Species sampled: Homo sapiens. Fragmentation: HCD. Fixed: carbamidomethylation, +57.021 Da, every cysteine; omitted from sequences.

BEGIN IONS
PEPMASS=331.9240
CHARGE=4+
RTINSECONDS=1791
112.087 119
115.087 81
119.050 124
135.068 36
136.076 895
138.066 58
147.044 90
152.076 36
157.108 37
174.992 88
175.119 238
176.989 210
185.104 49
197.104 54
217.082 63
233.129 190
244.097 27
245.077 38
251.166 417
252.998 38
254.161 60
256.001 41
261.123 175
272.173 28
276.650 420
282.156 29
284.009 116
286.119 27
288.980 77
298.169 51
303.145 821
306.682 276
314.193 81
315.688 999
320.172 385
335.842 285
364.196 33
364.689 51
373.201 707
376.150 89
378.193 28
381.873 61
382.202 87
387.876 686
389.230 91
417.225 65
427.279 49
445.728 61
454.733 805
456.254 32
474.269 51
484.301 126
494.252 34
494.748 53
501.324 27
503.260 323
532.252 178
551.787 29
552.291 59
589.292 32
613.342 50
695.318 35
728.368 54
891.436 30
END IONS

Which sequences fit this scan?
YRPYDEGLRR
Certainty: firm, 99%
Could also be: nothing close

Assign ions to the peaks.
112.09,imm R-NH3
136.08,imm Y
152.08,b2-NH3++
157.11,y1-H2O
175.12,y1
217.08,DE-CO internal
233.13,PY-CO internal
245.08,DE internal
251.17,y4++
254.16,RP internal
261.12,PY internal
303.15,b2-NH3
306.68,y5-H2O++
314.19,y2-NH3
315.69,y5++
320.17,b2
335.84,y8+++
364.20,y6-H2O++
364.69,y6-NH3++
373.20,y6++
376.15,PYD internal
387.88,y9+++
389.23,a3
417.23,b3
427.28,y3-NH3
445.73,y7-H2O++
454.73,y7++
456.25,EGLR internal
484.30,y4-NH3
494.25,y8-H2O++
494.75,y8-NH3++
501.32,y4
503.26,y8++
532.25,RPYD internal
613.34,y5-NH3
695.32,b5
728.37,y6-NH3
891.44,y7-NH3

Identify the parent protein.
Lysosomal alpha-glucosidase (GAA, P10253), residues 455 to 464.

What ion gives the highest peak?
The ion y5++ accounts for m/z 315.688: the last 5 residues (EGLRR), charge 2+.